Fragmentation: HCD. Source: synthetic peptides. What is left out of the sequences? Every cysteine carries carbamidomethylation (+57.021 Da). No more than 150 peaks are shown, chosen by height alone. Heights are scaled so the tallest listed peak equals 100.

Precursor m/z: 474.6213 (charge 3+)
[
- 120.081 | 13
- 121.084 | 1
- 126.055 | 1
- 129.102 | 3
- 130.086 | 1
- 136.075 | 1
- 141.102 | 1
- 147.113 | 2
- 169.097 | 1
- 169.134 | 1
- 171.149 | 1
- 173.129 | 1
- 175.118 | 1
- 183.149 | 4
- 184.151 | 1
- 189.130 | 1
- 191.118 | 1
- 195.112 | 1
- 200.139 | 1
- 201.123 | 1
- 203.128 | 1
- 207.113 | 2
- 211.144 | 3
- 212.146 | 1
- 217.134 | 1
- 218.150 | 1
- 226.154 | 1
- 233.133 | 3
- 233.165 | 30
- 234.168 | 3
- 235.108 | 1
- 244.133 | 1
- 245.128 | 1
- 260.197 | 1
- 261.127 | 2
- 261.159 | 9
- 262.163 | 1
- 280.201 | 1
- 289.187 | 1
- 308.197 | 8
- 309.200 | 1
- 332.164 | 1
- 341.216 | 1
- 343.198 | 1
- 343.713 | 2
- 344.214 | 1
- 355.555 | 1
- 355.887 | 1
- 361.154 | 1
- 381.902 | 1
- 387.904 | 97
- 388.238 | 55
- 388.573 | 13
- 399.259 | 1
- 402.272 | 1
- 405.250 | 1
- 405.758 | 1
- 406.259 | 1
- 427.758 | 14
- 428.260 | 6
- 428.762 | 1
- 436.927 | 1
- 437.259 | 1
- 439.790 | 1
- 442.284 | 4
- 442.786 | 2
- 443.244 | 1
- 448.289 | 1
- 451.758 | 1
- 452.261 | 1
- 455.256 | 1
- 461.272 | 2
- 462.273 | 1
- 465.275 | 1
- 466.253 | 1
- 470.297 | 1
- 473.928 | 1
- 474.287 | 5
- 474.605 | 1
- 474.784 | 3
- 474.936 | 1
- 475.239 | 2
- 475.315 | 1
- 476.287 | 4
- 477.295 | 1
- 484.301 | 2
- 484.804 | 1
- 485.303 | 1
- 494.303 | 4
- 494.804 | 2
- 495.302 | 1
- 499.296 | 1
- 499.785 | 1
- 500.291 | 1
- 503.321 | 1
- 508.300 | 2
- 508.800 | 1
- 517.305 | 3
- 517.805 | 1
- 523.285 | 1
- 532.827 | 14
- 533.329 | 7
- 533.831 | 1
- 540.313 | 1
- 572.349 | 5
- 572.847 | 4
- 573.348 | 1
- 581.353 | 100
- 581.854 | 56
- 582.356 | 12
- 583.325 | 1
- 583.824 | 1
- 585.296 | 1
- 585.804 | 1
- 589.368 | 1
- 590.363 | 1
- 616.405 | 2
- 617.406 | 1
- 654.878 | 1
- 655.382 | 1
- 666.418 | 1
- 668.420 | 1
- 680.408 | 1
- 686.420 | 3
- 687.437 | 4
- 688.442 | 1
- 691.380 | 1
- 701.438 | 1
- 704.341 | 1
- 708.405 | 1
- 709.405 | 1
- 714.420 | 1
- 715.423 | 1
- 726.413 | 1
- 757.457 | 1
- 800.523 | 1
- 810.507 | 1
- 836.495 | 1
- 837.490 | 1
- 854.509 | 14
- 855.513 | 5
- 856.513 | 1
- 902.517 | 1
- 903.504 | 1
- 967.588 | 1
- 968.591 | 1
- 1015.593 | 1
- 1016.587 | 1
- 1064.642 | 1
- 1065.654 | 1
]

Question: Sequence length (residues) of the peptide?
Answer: 13 residues in total.

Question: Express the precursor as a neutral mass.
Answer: The value is 1420.842 Da, the product of (m/z − 1.00728) and 3.

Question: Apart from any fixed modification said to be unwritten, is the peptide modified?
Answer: No modification to report.

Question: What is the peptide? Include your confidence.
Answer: LFPPIPAPKSNIK
Match confidence: very high
Alternatives: none in contention

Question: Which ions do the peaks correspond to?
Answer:
m/z 147.11: y(1)
m/z 260.20: y(2)
m/z 461.27: y(4)
m/z 589.37: y(5)
m/z 686.42: y(6)
m/z 343.71: y(6)++
m/z 757.46: y(7)
m/z 854.51: y(8)
m/z 427.76: y(8)++
m/z 967.59: y(9)
m/z 484.30: y(9)++
m/z 1064.64: y(10)
m/z 532.83: y(10)++
m/z 355.56: y(10)+++
m/z 581.35: y(11)++
m/z 387.90: y(11)+++
m/z 436.93: y(12)+++
m/z 261.16: b(2)
m/z 129.10: y(1)-H2O
m/z 130.09: y(1)-NH3
m/z 836.50: y(8)-H2O
m/z 233.17: a(2)
m/z 141.10: int PA-CO
m/z 169.10: int PA
m/z 183.15: int PI-CO
m/z 195.11: int PP
m/z 211.14: int PI
m/z 217.13: int FP-CO
m/z 226.15: int PK
m/z 245.13: int FP
m/z 308.20: int PPI
m/z 405.25: int PPIP
m/z 476.29: int PPIPA
m/z 540.31: int PKSNI
m/z 120.08: imm. F
m/z 121.08: imm. F M+1
m/z 184.15: int PI-CO M+1
m/z 212.15: int PI M+1
m/z 234.17: a(2) M+1
m/z 262.16: b(2) M+1
m/z 309.20: int PPI M+1
m/z 344.21: y(6)++ M+1
m/z 355.89: y(10)+++ M+1
m/z 388.24: y(11)+++ M+1
m/z 388.57: y(11)+++ M+2
m/z 428.26: y(8)++ M+1
m/z 428.76: y(8)++ M+2
m/z 437.26: y(12)+++ M+1
m/z 462.27: y(4) M+1
m/z 477.30: int PPIPA M+1
m/z 484.80: y(9)++ M+1
m/z 485.30: y(9)++ M+2
m/z 533.33: y(10)++ M+1
m/z 533.83: y(10)++ M+2
m/z 581.85: y(11)++ M+1
m/z 582.36: y(11)++ M+2
m/z 855.51: y(8) M+1
m/z 856.51: y(8) M+2
m/z 968.59: y(9) M+1
m/z 1065.65: y(10) M+1